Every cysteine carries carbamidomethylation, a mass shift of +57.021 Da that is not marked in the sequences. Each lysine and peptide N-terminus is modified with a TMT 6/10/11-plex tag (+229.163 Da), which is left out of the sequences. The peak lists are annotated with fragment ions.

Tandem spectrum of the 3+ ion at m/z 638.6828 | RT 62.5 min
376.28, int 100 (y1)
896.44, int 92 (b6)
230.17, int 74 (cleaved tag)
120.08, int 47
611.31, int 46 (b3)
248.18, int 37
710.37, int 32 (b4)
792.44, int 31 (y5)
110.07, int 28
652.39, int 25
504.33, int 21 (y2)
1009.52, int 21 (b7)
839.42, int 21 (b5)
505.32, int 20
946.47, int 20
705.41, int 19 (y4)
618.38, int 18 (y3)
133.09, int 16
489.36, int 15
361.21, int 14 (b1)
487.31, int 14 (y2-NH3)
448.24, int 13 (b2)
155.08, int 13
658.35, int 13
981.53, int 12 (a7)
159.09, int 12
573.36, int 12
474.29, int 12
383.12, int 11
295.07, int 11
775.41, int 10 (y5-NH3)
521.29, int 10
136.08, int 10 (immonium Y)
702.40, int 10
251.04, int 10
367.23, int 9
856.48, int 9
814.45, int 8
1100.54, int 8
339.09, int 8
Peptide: MSYVEGLLSSNQK
Estimated probability: 99%
Modifications: only the fixed ones
Precursor error: -3.6 ppm
Share of listed intensity explained: 60%
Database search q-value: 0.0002

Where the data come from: Proteolytic enzyme: trypsin.